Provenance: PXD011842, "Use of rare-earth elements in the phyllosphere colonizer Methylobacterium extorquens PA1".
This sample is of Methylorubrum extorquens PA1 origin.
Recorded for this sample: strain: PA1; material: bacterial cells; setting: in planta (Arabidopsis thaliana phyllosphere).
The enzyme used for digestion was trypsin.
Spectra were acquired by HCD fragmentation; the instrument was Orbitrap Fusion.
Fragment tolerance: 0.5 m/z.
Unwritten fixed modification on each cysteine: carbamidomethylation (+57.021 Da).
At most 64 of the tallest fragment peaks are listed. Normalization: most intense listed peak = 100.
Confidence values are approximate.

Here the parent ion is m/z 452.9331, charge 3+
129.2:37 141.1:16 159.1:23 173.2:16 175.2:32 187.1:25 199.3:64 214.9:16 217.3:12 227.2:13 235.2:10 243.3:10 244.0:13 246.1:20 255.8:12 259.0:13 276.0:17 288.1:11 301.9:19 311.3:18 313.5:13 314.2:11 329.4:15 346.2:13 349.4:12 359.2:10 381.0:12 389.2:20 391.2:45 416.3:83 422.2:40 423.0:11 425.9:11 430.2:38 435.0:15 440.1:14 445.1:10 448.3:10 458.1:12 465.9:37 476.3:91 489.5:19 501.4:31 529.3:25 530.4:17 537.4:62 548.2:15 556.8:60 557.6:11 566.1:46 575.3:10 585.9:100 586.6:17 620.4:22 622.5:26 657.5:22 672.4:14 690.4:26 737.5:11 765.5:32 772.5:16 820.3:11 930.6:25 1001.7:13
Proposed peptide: IIEASADKLGIAR
ID confidence: 0.99
PTMs: none | Calculated monoisotopic mass: 1355.7773 Da | Precursor error: +0.2 ppm | Bond coverage: 12 of 12 | Protein match: Beta-ketoacyl-[acyl-carrier-protein] synthase III (fabH, A0A1S1P7V4) | Protein positions: 259-271 | Neutral mass: 1355.777 Da | Residues whose order the peaks leave open: none
Fragment ions:
129.2 37 unassigned
141.1 16 unassigned
159.1 23 unassigned
173.2 16 unassigned
175.2 32 y1
187.1 25 unassigned
199.3 64 a2
214.9 16 unassigned
217.3 12 unassigned
227.2 13 b2
235.2 10 unassigned
243.3 10 unassigned
244.0 13 unassigned
246.1 20 y2
255.8 12 unassigned
259.0 13 unassigned
276.0 17 unassigned
288.1 11 unassigned
301.9 19 unassigned
311.3 18 unassigned
313.5 13 unassigned
314.2 11 unassigned
329.4 15 y6^2
346.2 13 unassigned
349.4 12 unassigned
359.2 10 y3
381.0 12 unassigned
389.2 20 unassigned
391.2 45 unassigned
416.3 83 y4
422.2 40 y8^2
423.0 11 unassigned
425.9 11 unassigned
430.2 38 unassigned
435.0 15 unassigned
440.1 14 unassigned
445.1 10 unassigned
448.3 10 unassigned
458.1 12 unassigned
465.9 37 y9^2
476.3 91 unassigned
489.5 19 unassigned
501.4 31 y10^2
529.3 25 y5
530.4 17 unassigned
537.4 62 unassigned
548.2 15 unassigned
556.8 60 b11^2
557.6 11 unassigned
566.1 46 y11^2
575.3 10 unassigned
585.9 100 unassigned
586.6 17 unassigned
620.4 22 unassigned
622.5 26 y12^2
657.5 22 y6
672.4 14 unassigned
690.4 26 unassigned
737.5 11 unassigned
765.5 32 unassigned
772.5 16 y7
820.3 11 unassigned
930.6 25 y9
1001.7 13 y10